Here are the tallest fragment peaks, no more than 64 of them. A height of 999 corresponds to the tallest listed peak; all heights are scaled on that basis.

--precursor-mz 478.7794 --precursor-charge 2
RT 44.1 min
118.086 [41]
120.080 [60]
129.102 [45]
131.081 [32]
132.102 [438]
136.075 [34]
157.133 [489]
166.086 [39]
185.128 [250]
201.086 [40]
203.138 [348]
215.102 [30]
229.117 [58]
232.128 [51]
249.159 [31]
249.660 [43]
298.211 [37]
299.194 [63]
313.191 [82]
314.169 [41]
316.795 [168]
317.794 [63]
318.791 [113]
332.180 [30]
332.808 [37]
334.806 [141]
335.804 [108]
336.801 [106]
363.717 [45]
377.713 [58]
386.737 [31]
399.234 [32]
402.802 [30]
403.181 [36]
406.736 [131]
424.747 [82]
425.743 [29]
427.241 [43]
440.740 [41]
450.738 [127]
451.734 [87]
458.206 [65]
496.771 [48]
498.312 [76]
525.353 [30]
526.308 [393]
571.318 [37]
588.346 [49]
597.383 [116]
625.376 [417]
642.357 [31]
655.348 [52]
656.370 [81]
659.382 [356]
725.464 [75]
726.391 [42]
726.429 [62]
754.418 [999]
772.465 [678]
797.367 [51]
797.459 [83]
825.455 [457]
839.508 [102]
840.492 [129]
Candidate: GRVNVVEAL
Estimated confidence: 0.90
Observed mass: 955.544 Da | Stretches of unproven order: G1-N4
Fragment ions: 132.10 y1, 185.13 y2-H2O, 201.09 EA internal, 203.14 y2, 229.12 VE internal, 313.19 b6(2+), 314.17 y3-H2O, 332.18 y3, 377.71 b7(2+), 427.24 b4, 498.31 a5, 526.31 b5, 597.38 a6, 625.38 b6, 754.42 b7, 797.46 a8, 825.46 b8

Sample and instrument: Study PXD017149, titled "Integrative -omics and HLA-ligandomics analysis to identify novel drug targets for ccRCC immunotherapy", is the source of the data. Source organism: Homo sapiens. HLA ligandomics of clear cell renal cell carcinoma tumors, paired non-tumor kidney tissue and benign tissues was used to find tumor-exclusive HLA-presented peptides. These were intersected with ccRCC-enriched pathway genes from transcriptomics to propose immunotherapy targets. Conditions of this sample: material: tumor tissue; clinical group: clear cell renal cell carcinoma; extract: HLA class I peptides (W6/32 immunoprecipitation). The analysis was done without digesting the sample with a protease. Fragmentation: HCD; instrument: LTQ Orbitrap.